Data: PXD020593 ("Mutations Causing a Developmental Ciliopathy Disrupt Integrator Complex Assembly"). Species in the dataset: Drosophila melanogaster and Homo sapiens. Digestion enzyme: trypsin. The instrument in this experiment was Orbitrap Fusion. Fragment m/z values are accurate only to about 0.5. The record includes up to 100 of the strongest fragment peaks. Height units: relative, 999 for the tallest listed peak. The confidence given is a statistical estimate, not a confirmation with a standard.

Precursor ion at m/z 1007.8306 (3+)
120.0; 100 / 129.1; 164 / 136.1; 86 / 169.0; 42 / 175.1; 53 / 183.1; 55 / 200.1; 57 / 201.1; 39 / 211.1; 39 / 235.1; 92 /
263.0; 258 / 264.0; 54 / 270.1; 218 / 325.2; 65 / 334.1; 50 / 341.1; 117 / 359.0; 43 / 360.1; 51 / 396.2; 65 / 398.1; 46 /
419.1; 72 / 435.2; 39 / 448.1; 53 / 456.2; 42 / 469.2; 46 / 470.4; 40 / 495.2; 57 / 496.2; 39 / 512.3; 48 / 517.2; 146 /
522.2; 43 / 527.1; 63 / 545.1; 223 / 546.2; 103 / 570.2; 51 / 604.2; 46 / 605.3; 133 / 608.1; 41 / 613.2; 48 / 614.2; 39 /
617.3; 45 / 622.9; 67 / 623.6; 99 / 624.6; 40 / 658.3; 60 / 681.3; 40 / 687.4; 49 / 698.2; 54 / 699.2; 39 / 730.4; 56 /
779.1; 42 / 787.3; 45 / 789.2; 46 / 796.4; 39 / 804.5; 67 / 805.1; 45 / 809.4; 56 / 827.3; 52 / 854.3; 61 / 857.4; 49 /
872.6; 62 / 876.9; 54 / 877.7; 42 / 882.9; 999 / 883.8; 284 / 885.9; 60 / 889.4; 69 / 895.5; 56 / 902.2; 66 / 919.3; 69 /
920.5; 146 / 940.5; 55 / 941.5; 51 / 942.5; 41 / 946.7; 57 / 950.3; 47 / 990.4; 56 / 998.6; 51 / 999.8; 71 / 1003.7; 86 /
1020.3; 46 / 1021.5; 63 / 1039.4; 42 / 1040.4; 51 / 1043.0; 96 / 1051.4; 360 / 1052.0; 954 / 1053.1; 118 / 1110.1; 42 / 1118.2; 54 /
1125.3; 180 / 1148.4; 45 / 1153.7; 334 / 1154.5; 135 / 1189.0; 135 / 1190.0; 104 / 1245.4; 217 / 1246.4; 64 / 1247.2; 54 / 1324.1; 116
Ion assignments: 175.1: y(1) | 419.1: y(3) | 605.3: y(5) | 919.3: y(8) | 1020.3: y(9) | 1148.4: y(10) | 1245.4: y(11) | 623.6: y(11)++ | 804.5: y(14)++ | 946.7: y(17)++ | 1051.4: y(19)++ | 1125.3: y(20)++ | 1153.7: y(21)++ | 1189.0: y(22)++ | 1324.1: y(25)++ | 882.9: y(25)+++ | 263.0: b(2) | 920.5: b(9) | 517.2: y(4)-NH3 | 235.1: a(2) | 120.0: imm(F) | 136.1: imm(Y) | 1246.4: y(11) isotope
Ranked matches:
  FDIPGDAGFPLNAVYAKPQTAQDADLMR - 99%
Modified residues: none; Molecular formula: C135H205N35O42S; Calculated mass: 3020.4702 Da; Precursor error: -0.1 ppm; Neutral mass: 3020.470 Da